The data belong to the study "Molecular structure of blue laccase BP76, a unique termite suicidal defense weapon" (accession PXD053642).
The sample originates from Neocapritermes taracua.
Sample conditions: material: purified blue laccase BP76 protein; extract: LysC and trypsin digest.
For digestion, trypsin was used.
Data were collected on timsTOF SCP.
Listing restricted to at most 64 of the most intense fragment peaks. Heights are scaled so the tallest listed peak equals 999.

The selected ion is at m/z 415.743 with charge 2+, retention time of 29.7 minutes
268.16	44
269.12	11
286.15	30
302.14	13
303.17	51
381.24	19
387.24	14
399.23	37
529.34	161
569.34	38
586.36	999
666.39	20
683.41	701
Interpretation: FPGLLQR
Conf.: almost certain
Close rivals: none found
PTMs: none | Formula: C39H63N11O9 | Bonds covered: 4 of 6 | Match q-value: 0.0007 | Stretches of unproven order: Q6-R7
Peak annotations:
ion	m/z
y(2)-NH3	286.15
y(2)	303.17
y(3)-NH3	399.23
y(4)	529.34
y(5)-NH3	569.34
y(5)	586.36
y(6)-NH3	666.39
y(6)	683.41